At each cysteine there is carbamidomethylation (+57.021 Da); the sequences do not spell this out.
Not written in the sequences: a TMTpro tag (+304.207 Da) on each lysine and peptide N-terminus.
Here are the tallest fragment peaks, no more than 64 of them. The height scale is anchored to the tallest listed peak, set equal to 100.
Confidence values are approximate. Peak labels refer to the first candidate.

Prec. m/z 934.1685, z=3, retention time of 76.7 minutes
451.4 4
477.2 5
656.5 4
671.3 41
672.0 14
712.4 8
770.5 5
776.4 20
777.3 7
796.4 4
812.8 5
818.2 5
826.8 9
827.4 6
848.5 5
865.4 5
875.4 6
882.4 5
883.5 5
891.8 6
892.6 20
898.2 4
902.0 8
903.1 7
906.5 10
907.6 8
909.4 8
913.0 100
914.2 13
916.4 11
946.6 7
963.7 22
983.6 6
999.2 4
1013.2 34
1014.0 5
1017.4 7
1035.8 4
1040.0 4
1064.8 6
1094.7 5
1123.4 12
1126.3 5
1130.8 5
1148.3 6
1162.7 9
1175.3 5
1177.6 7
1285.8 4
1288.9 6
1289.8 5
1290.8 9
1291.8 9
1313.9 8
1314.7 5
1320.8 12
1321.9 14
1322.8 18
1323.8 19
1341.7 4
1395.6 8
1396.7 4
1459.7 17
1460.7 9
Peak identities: y6+ at 776.4; y7+ +V at 875.4; y9+ +AA at 1017.4; y13+ at 1459.7; y18++ at 1162.7; b2+ +GD at 477.2; b5+ +TSM at 796.4; b6+ +L at 909.4; b7+ +K at 1341.7; b7++ at 671.3; b9++ +PT at 770.5; b10++ +L at 826.8; b11++ +M at 892.6; b13++ +AA at 963.7; b14++ +V at 1013.2; b16++ +PE at 1126.3; b19++ +IM[+15.9949]D at 1313.9; b7-H2O+ at 1323.8; y6+ isotope at 777.3; y13+ isotope at 1460.7
Matches:
- GDTSMLKPTLMAAVPEIM[+15.9949]DR: 0.99
Intensity explained: 39%; Bond coverage: 11 of 19; Taxon: Homo sapiens; Observed mass: 2799.484 Da

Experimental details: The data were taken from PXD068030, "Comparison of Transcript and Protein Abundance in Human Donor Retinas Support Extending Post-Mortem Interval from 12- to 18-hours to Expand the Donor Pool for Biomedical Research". The analysed material came from Homo sapiens. The protease here was trypsin. MS instrument: Orbitrap Eclipse | fragmentation: CID. Fragments were measured at unit resolution, so match them within 0.5 m/z.